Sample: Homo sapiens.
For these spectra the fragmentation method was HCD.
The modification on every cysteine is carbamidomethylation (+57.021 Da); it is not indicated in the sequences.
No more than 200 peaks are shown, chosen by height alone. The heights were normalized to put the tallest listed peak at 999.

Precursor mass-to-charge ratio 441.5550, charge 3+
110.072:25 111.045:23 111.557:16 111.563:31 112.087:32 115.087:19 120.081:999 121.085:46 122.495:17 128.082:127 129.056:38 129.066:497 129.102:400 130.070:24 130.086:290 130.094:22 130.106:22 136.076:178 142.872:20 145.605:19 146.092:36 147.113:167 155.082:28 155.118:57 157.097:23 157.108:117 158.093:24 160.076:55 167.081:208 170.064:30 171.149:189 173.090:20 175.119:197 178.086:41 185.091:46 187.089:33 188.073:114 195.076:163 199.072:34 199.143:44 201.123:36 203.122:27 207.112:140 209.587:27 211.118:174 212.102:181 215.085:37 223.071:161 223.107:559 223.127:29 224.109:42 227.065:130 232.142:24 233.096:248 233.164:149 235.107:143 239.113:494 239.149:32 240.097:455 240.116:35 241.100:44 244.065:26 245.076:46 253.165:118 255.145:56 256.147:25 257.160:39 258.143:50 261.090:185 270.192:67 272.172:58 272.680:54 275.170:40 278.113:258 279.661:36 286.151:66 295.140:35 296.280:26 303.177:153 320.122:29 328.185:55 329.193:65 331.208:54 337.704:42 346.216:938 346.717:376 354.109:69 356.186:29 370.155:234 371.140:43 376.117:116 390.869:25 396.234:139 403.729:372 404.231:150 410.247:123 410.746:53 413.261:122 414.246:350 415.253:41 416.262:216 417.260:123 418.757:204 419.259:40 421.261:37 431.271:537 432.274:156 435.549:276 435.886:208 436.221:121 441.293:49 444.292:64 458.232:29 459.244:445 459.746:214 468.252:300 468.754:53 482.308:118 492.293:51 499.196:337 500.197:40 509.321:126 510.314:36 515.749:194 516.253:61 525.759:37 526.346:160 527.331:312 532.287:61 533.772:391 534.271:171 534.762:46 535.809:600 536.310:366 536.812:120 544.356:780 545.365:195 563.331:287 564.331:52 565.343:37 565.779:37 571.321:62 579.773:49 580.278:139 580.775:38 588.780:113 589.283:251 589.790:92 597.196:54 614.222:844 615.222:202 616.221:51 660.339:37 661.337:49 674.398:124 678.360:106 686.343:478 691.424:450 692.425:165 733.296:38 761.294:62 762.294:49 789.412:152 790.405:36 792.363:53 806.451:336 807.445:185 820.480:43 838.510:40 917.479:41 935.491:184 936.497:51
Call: QQMEDFLRKQ
Conf.: 0.99
PTMs: none; Chemical formula: C56H91N17O18S; Mass error: -1.3 ppm; Cleavages seen: 7 of 9; Protein match: Putative ankyrin repeat domain-containing protein 26-like protein (ANKRD26P1, Q6NSI1); Protein positions: 195-204; Neutral mass: 1321.643 Da
Fragment assignments: 112.087 imm(R-NH3), 120.081 imm(F), 121.085 imm(F) 13C, 129.066 y1-H2O, 130.070 y1-H2O 13C, 227.065 internal ED-H2O, 233.096 internal ME-CO, 239.113 b2-H2O, 240.097 b2-NH3, 240.116 b2-H2O 13C, 241.100 b2-NH3 13C, 245.076 internal ED, 257.160 y2-H2O, 258.143 y2-NH3, 261.090 internal ME, 270.192 internal LR, 272.680 y4++, 275.170 y2, 337.704 y5-NH3++, 346.216 y5++, 346.717 y5++ 13C, 356.186 y8+++, 370.155 b3-H2O, 371.140 b3-NH3, 376.117 internal MED, 403.729 y6++, 404.231 y6++ 13C, 413.261 y3-H2O, 414.246 y3-NH3, 415.253 y3-NH3 13C, 417.260 internal FLR, 431.271 y3, 432.274 y3 13C, 435.549 p-H2O+++, 435.886 p-H2O+++ 13C, 436.221 p-H2O+++ 13C2, 459.244 y7-H2O++, 459.746 y7-H2O++ 13C, 468.252 y7++, 468.754 y7++ 13C, 499.196 b4-H2O, 500.197 b4-H2O 13C, 515.749 b8-H2O++, 516.253 b8-H2O++ 13C, 526.346 y4-H2O, 527.331 y4-NH3, 532.287 internal DFLR, 533.772 y8++, 534.271 y8++ 13C, 544.356 y4, 580.278 b9-NH3++, 580.775 b9-NH3++ 13C, 589.283 y9-NH3++, 589.790 y9-NH3++ 13C, 614.222 b5-H2O, 615.222 b5-H2O 13C, 616.221 b5-H2O 13C2, 674.398 y5-NH3, 691.424 y5, 692.425 y5 13C, 761.294 b6-H2O, 762.294 b6-H2O 13C, 789.412 y6-NH3, 806.451 y6, 917.479 y7-H2O, 935.491 y7, 936.497 y7 13C